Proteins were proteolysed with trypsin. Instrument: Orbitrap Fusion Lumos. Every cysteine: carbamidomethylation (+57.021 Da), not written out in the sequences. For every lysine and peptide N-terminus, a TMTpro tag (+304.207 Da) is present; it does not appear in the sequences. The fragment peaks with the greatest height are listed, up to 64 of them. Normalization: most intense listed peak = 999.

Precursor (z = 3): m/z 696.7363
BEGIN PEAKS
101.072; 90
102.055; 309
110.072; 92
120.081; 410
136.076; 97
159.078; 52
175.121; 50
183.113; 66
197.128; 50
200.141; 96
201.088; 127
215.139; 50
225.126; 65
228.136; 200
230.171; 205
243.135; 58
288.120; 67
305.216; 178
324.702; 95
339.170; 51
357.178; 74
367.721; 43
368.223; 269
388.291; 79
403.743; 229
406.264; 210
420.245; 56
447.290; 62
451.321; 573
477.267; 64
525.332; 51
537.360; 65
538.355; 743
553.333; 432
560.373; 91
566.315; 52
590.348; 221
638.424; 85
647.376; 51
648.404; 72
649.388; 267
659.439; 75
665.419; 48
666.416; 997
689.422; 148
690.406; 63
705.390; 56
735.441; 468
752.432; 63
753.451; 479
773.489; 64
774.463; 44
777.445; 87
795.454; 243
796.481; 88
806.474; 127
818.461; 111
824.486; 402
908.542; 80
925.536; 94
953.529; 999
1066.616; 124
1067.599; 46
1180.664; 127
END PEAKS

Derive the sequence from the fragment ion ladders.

Neutral mass 2087.187 Da (precursor m/z 696.7363, 3+).

The y series is read from the C-terminus and starts from water plus a proton (19.018):
y1 451.321: +432.303 = K(+304.21)
y2 538.355: +87.034 = S
y4 795.454: +257.099 = possibly A + W, or C(+57.02) + P, or E + Q (order not shown)
y5 908.542: +113.088 = L/I
Mass difference, last y ion to MH+: 1179.65 = unidentified residues

We read the b series from the N-terminus, starting from a proton (1.007):
b1 406.264: +405.257 = T with the terminal +304.21
b2 553.333: +147.069 = F
b3 666.416: +113.083 = L/I
b4 753.451: +87.035 = S
b5 824.486: +71.035 = A
b6 953.529: +129.043 = E
b7 1066.616: +113.087 = L/I
b8 1180.664: +114.048 = N

These steps get as far as TFLSAELNL{257.099}SK, leaving the gaps open. I and L are not distinguished.

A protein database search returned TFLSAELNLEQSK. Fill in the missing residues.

- EQ: calculated 257.101, observed 257.099
The whole peptide comes to 2087.176 Da, against 2087.187 measured.

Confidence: 0.99
Marked peaks: 101.07 -> imm. Q; 102.06 -> imm. E; 120.08 -> imm. F; 159.08 -> internal SA; 200.14 -> internal LN-CO; 201.09 -> internal AE; 215.14 -> internal EL-CO; 225.13 -> internal EL-H2O; 228.14 -> internal LN; 243.14 -> internal EL; 288.12 -> internal SAE; 305.22 -> whole tag; 324.70 -> y3-H2O²⁺; 339.17 -> internal ELN-H2O; 357.18 -> internal ELN; 406.26 -> b1; 451.32 -> y1; 525.33 -> a2; 538.36 -> y2; 553.33 -> b2; 638.42 -> a3; 648.40 -> b3-H2O; 649.39 -> y3-NH3; 666.42 -> b3; 735.44 -> b4-H2O; 753.45 -> b4; 777.45 -> y4-H2O; 795.45 -> y4; 806.47 -> b5-H2O; 824.49 -> b5; 908.54 -> y5; 925.54 -> a6; 953.53 -> b6; 1066.62 -> b7; 1180.66 -> b8